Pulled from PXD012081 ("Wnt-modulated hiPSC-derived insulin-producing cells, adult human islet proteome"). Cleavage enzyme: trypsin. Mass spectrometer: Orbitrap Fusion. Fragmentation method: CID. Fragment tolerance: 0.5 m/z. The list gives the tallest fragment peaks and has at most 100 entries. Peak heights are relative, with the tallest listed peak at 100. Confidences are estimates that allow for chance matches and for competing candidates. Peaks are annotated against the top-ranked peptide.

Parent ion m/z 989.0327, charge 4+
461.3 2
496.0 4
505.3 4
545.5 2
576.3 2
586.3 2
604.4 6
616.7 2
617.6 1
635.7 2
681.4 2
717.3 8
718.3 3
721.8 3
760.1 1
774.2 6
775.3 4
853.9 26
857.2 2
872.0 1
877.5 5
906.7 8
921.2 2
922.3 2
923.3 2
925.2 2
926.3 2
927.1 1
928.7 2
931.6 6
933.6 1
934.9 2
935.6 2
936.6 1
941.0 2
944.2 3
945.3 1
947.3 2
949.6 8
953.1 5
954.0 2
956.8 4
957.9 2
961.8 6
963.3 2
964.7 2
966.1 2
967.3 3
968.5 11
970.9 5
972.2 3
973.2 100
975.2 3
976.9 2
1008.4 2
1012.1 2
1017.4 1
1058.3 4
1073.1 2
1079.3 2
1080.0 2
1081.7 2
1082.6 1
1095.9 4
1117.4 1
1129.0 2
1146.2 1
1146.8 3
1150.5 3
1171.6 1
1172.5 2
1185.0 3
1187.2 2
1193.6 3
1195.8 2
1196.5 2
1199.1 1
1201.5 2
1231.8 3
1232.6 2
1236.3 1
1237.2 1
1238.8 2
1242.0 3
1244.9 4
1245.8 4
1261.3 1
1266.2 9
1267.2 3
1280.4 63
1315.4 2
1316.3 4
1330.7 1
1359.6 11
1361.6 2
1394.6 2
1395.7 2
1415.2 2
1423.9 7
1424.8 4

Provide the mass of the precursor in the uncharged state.
Computed: 3952.102 Da. Method: (m/z − 1.00728) × 4.

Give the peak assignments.
1231.8 → y15²⁺
1280.4 → y16²⁺
853.9 → y16³⁺
1359.6 → y18²⁺
1423.9 → y19²⁺
949.6 → y19³⁺
604.4 → b4
717.3 → b5
1008.4 → b8
1394.6 → b12
718.3 → b5 M+1
1395.7 → b12 M+1

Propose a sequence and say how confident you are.
* (+229.16)-TSSVLGM(+15.99)SVESAPAVEEEK(+229.16)GEELEQK(+229.16)EK(+229.16) 0.99

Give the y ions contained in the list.
y15, y16, y18 and y19.

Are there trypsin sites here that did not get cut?
2 found, after K19 and K26.

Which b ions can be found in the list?
b4, b5, b8 and b12.

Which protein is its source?
TP53-binding protein 1 (TP53BP1, Q12888), residues 117 to 144.